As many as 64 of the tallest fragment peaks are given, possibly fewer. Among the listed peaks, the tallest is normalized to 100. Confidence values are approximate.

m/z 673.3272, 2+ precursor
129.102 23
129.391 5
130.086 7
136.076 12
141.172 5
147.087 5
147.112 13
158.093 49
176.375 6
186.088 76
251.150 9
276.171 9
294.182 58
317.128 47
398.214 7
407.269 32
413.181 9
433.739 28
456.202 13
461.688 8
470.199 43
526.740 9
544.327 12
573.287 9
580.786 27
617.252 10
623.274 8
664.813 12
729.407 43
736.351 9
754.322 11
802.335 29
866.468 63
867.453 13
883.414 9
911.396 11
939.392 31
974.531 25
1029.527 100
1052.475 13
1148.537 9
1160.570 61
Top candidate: NAMYHNAHLFK [confident]
Chemical formula: C61H88N18O15S; Calculated mass: 1344.6397 Da; Precursor mass error: +0.1 ppm; Share of listed intensity explained: 85%; Backbone bonds with an ion: 8 of 10; Source protein: type I protein arginine methyltransferase (LOC113492473, A0A7E5VBR4); Protein's organism: Trichoplusia ni; Stretches of unproven order: N1-A2, N6-A7
Fragment annotation:
- y1, 147.112
- y2, 294.182
- y3, 407.269
- y4, 544.327
- y6, 729.407
- y7, 866.468
- y7++, 433.739
- y8, 1029.527
- y9, 1160.570
- y9++, 580.786
- b2, 186.088
- b3, 317.128
- b5, 617.252
- b7, 802.335
- b8, 939.392
- b8++, 470.199
- b9, 1052.475
- b9++, 526.740
- y1-H2O, 129.102
- y1-NH3, 130.086
- y2-H2O, 276.171
- b8-NH3++, 461.688
- a2, 158.093
- a8, 911.396
- prec-NH3++, 664.813
- int(HL), 251.150
- Imm-Y, 136.076

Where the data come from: Species in the dataset: Spodoptera frugiperda and Trichoplusia ni. Sample conditions: strain: High Five; material: cells; extract: tryptic peptides, high pH reversed-phase prefractionated; method: MaxQuant Andromeda peak list, HCD FTMS. The protein sample was treated with trypsin for digestion. Where isotope peaks gave a fragment's charge, it was converted to its singly charged m/z.